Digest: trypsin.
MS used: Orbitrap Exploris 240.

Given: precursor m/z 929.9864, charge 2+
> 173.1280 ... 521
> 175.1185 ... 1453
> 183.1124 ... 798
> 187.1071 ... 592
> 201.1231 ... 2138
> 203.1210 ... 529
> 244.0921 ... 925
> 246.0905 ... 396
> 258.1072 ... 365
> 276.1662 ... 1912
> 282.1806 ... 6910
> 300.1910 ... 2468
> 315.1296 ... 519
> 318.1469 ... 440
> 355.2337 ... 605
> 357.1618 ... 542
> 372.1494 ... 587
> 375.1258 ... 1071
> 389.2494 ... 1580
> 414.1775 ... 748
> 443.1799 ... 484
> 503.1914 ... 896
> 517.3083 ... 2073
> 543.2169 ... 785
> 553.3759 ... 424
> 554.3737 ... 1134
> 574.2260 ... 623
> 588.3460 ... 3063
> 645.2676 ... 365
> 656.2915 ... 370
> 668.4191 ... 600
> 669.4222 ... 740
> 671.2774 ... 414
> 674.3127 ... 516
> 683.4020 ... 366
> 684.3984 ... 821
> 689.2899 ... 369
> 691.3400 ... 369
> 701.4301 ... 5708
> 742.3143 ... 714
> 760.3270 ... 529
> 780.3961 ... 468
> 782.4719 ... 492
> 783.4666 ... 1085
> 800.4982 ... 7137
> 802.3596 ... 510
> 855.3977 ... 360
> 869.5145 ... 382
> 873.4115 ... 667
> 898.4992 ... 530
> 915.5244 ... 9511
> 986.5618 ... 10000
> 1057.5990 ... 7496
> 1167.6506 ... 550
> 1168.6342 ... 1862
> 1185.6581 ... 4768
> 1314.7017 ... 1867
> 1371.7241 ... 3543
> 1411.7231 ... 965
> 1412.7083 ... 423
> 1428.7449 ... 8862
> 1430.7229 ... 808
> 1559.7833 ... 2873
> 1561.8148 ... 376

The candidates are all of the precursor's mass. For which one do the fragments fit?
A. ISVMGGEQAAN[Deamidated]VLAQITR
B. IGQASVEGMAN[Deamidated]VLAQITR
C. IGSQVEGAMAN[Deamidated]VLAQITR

Candidate A.

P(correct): 0.99
Labelled peaks:
ion	m/z
a2	173.13
y1	175.12
b2-H2O	183.11
int SV	187.11
b2	201.12
int GGE	244.09
int MGG	246.09
int EQ	258.11
y2	276.17
b3-H2O	282.18
b3	300.19
int GEQ	315.13
int SVM	318.15
int GGEQ	372.15
y3	389.25
y4	517.31
y5	588.35
b7	674.31
y6-NH3	684.40
y6	701.43
y15++	780.40
y7-NH3	783.47
y7	800.50
b9-H2O	855.40
b9	873.41
y8-NH3	898.50
y8	915.52
y9	986.56
y10	1057.60
y11-H2O	1167.65
y11-NH3	1168.63
y11	1185.66
y12	1314.70
y13	1371.72
y14-NH3	1411.72
y14	1428.74
y15	1559.78